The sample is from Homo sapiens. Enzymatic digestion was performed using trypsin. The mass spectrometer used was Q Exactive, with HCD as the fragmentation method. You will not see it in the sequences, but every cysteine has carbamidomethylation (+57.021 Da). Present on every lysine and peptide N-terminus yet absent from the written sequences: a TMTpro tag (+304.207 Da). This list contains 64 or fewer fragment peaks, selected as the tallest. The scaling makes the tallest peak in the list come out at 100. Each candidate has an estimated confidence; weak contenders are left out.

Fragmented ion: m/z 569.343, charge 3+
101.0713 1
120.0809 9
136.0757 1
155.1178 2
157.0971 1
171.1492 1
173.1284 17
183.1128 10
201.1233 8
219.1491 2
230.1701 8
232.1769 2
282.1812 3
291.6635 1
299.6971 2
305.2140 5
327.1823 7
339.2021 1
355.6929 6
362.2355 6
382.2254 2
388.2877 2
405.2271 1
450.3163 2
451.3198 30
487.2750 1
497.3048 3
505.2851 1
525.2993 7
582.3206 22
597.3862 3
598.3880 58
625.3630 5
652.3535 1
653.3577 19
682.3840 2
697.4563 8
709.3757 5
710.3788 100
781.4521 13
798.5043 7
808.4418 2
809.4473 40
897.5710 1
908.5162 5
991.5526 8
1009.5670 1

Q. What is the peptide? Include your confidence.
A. GYGAGVVTVFK 0.99

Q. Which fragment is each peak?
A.
710.38,b5
598.39,y2
809.45,b6
451.32,y1
582.32,b3
653.36,b4
173.13,internal-VT-CO
781.45,a6
183.11,internal-VT-H2O
120.08,imm(F)
991.55,b8-H2O
201.12,internal-VT
697.46,y3
798.50,y4
525.30,b2
362.24,b1
305.21,intact tag
625.36,a4
908.52,b7
497.30,a2
299.70,y2++
682.38,a5
157.10,internal-GV
136.08,imm(Y)
897.57,y5
1009.57,b8

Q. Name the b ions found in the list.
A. b1, b2, b3, b4, b5, b6, b7 and b8.